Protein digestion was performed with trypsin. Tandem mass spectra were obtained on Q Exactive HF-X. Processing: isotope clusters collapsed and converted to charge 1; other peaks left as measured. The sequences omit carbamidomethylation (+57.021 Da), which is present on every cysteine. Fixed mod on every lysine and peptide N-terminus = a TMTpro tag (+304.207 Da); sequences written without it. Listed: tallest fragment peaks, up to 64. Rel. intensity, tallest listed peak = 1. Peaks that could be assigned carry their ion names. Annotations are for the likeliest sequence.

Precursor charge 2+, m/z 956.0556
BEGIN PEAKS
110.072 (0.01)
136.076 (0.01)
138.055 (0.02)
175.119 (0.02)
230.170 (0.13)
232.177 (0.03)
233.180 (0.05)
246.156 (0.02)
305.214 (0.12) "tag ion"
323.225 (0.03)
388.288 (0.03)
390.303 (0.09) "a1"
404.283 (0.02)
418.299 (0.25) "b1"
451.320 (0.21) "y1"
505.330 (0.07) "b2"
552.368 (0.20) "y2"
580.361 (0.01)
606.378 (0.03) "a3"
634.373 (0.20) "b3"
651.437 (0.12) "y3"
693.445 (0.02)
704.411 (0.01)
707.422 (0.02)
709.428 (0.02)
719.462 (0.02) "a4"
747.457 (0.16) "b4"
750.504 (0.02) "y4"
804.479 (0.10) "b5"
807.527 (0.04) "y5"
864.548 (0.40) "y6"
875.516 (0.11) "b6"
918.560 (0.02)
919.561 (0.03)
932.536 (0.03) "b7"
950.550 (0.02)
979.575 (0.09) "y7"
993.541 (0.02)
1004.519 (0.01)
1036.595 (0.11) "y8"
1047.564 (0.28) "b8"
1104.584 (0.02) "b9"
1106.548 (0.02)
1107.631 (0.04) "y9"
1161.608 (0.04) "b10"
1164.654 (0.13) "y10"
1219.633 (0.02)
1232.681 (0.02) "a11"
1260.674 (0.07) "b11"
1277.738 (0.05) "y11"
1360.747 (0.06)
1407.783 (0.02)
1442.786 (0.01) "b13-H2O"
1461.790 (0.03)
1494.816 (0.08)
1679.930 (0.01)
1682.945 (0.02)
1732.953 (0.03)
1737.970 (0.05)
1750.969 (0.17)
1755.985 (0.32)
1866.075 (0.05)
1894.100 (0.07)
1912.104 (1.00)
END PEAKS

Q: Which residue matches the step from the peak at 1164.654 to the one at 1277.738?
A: The gap amounts to 113.084; the matching residue is leucine or isoleucine (L/I) at residue mass 113.084.

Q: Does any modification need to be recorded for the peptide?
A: Yes, as follows: deamidation on N8.

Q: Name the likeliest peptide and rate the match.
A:
1. ISELGAGN[Deamidated]GGVVTK (confidence 0.99)

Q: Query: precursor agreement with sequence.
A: m/z (calc) = 956.0558; error = -0.2 ppm.

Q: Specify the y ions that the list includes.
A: y1, y2, y3, y4, y5, y6, y7, y8, y9, y10 and y11.

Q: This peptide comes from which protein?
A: Dual specificity mitogen-activated protein kinase kinase 2 (MAP2K2, A0A9F2R2I2), residues 53 to 66.

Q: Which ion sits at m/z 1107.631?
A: That's y9 at m/z 1107.631, in other words the last 9 residues (AGNGGVVTK), charge 1+.